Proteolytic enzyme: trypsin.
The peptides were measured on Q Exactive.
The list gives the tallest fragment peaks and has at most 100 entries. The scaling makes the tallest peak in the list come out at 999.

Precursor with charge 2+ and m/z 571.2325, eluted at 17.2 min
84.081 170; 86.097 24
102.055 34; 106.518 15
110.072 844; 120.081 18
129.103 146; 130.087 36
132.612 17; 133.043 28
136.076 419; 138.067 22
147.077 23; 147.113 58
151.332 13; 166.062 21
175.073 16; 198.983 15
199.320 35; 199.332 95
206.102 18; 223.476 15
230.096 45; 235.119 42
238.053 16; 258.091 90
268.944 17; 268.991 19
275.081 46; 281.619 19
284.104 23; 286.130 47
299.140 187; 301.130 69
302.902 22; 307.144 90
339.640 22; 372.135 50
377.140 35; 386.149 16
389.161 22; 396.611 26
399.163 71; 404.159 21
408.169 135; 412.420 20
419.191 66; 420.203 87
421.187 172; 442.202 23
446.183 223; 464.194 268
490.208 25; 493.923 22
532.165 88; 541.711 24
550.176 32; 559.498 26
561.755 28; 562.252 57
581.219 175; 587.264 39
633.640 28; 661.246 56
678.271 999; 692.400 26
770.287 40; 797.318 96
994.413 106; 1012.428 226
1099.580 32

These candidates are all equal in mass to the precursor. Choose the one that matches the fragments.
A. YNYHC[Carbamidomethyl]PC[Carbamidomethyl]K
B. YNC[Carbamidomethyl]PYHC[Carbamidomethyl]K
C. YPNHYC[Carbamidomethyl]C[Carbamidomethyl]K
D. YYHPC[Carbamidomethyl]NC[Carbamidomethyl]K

Which one? D, YYHPC[Carbamidomethyl]NC[Carbamidomethyl]K.

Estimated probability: 0.99
Explained peaks: y1 at 147.113, y2 at 307.144, y3 at 421.187, y4 at 581.219, y5 at 678.271, y5²⁺ at 339.640, y6²⁺ at 408.169, b3 at 464.194, y1-H2O at 129.103, y1-NH3 at 130.087, y3-NH3 at 404.159, y5-NH3 at 661.246, b3-H2O at 446.183, a2 at 299.140, int(PC[Carbamidomethyl]-CO) at 230.096, int(HP) at 235.119, int(PC[Carbamidomethyl]) at 258.091, int(C[Carbamidomethyl]N) at 275.081, int(YH) at 301.130, int(PC[Carbamidomethyl]N) at 372.135, int(PC[Carbamidomethyl]NC[Carbamidomethyl]) at 532.165, imm K-NH3 at 84.081, imm H at 110.072, imm C(cam) at 133.043, imm Y at 136.076